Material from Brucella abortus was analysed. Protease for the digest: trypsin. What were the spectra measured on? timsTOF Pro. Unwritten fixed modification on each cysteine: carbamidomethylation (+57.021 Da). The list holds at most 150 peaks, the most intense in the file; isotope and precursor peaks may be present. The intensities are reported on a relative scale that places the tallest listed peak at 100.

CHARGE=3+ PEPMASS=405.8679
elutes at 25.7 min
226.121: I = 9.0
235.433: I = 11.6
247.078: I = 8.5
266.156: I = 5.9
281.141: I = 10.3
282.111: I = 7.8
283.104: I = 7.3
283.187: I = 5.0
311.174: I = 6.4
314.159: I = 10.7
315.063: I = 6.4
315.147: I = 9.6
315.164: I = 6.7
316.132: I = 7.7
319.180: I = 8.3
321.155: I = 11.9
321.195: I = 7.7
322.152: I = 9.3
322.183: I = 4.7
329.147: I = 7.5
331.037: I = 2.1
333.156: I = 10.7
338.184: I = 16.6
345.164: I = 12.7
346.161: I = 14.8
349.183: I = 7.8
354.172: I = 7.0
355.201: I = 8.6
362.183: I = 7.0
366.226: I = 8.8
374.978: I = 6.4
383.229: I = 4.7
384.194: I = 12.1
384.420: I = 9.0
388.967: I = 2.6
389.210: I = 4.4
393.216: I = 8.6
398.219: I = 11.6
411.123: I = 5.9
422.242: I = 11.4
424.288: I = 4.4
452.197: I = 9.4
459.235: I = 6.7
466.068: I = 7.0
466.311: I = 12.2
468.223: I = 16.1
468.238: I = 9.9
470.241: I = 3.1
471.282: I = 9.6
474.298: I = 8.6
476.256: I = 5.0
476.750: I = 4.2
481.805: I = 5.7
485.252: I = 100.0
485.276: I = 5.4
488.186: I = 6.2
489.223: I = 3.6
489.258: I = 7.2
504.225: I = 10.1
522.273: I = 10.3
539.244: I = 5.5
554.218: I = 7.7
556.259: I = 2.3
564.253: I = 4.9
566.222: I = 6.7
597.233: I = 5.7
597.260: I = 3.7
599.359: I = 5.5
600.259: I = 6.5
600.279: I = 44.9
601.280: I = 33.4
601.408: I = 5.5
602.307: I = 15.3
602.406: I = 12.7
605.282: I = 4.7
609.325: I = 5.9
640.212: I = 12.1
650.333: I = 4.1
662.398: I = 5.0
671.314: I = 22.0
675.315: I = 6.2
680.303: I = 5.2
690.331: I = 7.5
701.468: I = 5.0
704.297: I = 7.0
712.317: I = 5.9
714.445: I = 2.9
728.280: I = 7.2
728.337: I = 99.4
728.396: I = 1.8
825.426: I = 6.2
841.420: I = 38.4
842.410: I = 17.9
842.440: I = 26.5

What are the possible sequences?
MDKIGADFYR - secure

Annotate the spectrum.
y3 485.252; y6 728.337; y4 600.279; y7 841.420; y4 iso1 601.280; y5 671.314; y2 338.184; y3-NH3 468.223; y2-NH3 321.155; b2 247.078; y8-H2O++ 476.256; y8-NH3++ 476.750; b4-H2O 470.241

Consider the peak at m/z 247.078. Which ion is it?
Peak m/z 247.078 -> b2: the first 2 residues (MD), charge 1+.